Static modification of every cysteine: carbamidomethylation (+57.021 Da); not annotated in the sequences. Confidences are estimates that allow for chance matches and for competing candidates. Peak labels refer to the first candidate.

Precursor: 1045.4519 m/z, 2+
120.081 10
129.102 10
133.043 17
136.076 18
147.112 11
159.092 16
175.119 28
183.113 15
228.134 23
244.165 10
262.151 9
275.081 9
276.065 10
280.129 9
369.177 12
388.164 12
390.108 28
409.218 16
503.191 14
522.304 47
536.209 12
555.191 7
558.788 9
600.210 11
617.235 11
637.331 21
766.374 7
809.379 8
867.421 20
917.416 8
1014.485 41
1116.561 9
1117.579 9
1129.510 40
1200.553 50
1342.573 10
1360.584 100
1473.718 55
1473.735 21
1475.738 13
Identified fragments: 120.081 [imm F], 133.043 [imm C(cam)], 175.119 [y1], 228.134 [b2], 275.081 [int. NC], 276.065 [int. CD], 388.164 [b3], 390.108 [int. NCD], 409.218 [y3], 503.191 [b4], 522.304 [y4], 600.210 [b5-NH3], 617.235 [b5], 637.331 [y5], 766.374 [y6], 867.421 [y7], 1014.485 [y8], 1129.510 [y9], 1200.553 [y10], 1342.573 [y11-H2O], 1360.584 [y11]
Rank 1: LNCDNLCADFTEDLSFR, probability 99%
Chemical formula: C87H132N24O32S2
Mass error: +0.6 ppm
Matched intensity: 67%
Bonds covered: 14 of 16
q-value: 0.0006
Neutral mass: 2088.889 Da
Residues whose order the peaks leave open: L1-N2, S15-F16

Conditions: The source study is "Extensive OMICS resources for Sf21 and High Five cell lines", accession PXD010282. Species in the dataset: Spodoptera frugiperda and Trichoplusia ni. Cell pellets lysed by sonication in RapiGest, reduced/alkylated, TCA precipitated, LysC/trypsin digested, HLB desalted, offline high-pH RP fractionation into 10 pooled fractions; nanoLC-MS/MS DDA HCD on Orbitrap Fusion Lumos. Sample details: strain: Sf21; material: cells; extract: tryptic peptides, high pH reversed-phase prefractionated; method: MaxQuant Andromeda peak list, HCD FTMS. Enzyme: trypsin. Fragments with a clear isotope pattern were recalculated as singly charged ions.